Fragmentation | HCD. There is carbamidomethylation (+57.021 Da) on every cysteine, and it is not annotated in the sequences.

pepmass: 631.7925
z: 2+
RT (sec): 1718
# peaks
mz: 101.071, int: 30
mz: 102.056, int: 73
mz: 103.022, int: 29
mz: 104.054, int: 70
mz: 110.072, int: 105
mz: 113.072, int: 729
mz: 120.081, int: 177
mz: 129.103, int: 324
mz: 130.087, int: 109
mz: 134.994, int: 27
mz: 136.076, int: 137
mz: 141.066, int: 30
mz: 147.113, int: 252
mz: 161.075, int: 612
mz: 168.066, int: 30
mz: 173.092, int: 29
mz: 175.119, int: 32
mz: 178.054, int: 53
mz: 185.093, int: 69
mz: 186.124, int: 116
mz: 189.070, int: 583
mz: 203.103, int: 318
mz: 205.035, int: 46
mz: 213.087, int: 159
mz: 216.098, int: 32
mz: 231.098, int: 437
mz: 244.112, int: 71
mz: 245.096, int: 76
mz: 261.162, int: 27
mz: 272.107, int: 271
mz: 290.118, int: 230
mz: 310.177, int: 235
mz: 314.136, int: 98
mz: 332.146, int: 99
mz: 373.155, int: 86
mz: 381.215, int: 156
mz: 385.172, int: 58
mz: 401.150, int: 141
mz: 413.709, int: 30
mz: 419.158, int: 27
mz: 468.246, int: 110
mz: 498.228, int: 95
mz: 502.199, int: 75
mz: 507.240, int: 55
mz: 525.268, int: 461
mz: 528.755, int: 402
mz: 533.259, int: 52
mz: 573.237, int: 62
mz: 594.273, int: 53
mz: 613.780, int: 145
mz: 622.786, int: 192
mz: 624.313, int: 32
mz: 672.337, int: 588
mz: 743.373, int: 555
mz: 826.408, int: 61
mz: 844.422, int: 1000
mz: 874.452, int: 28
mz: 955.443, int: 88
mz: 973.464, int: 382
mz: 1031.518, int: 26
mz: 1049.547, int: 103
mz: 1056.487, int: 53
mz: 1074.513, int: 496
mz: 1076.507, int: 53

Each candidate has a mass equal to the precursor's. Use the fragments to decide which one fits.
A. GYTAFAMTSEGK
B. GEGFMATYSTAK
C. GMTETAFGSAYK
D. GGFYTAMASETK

Candidate C.

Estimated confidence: almost certain
Ions assigned: 102.056 [immonium E]; 104.054 [immonium M]; 120.081 [immonium F]; 129.103 [y1-H2O]; 130.087 [y1-NH3]; 136.076 [immonium Y]; 147.113 [y1]; 161.075 [a2]; 173.092 [internal TA]; 189.070 [b2]; 203.103 [internal TE-CO]; 213.087 [internal TE-H2O]; 216.098 [internal GSA]; 231.098 [internal TE]; 272.107 [b3-H2O]; 290.118 [b3]; 310.177 [y2]; 314.136 [internal TET-H2O]; 332.146 [internal TET]; 381.215 [y3]; 401.150 [b4-H2O]; 413.709 [y8-H2O 2+]; 419.158 [b4]; 468.246 [y4]; 502.199 [b5-H2O]; 525.268 [y5]; 528.755 [y10-H2O 2+]; 573.237 [b6-H2O]; 594.273 [y11-H2O 2+]; 622.786 [prec-H2O 2+]; 672.337 [y6]; 743.373 [y7]; 826.408 [y8-H2O]; 844.422 [y8]; 973.464 [y9]; 1074.513 [y10]